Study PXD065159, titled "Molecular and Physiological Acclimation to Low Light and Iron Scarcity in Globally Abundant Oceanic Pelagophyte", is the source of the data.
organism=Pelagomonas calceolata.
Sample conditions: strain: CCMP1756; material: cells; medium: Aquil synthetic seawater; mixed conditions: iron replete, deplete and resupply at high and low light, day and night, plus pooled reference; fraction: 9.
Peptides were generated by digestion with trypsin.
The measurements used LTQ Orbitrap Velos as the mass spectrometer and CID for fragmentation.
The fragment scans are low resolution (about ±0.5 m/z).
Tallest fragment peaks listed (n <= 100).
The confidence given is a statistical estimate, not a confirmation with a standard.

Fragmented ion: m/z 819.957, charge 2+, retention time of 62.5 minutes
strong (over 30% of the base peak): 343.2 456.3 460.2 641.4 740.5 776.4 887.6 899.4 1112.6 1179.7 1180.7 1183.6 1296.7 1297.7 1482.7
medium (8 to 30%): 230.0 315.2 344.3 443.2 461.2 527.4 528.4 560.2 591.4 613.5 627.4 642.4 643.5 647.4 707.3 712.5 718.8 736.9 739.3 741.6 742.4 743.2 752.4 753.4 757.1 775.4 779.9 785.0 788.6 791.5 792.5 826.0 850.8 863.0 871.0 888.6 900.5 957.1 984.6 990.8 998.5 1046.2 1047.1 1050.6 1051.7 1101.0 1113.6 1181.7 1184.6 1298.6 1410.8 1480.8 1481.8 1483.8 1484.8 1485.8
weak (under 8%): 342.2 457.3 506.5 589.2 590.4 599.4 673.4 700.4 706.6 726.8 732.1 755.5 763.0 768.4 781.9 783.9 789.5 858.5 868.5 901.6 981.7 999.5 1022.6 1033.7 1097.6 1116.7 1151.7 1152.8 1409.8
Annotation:
460.2 → y4+
589.2 → y5+ +E
752.4 → y6+ +Y
899.4 → y7+ +F
998.5 → y8+ +V
1112.6 → y9+ +N
1183.6 → y10+ +A
1296.7 → y11+ +L
343.2 → b1+ +(tmt)-I
456.3 → b2+ +L
527.4 → b3+ +A
641.4 → b4+ +N
740.5 → b5+ +V
887.6 → b6+ +F
1050.6 → b7+ +Y
1179.7 → b8+ +E
443.2 → y4-NH3+
1033.7 → b7-NH3+
315.2 → a1+
613.5 → a4+
712.5 → a5+
1022.6 → a7+
1151.7 → a8+
457.3 → b2+ iso1
461.2 → y4+ iso1
528.4 → b3+ iso1
642.4 → b4+ iso1
741.6 → b5+ iso1
753.4 → y6+ iso1
888.6 → b6+ iso1
900.5 → y7+ iso1
999.5 → y8+ iso1
1051.7 → b7+ iso1
1113.6 → y9+ iso1
1180.7 → b8+ iso1
1184.6 → y10+ iso1
1297.7 → y11+ iso1
Best hit: (tmt)-ILANVFYEPSTR (0.99)
Modifications: a TMT 6/10/11-plex tag on the N-terminus; Chemical formula: C73[13C]4H120N17[15N]O21; Calculated monoisotopic mass: 1637.8980 Da; Explained intensity: 56%; Cleavages seen: 8 of 11; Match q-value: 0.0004; Species: Pelagomonas calceolata; Precursor neutral mass: 1637.899 Da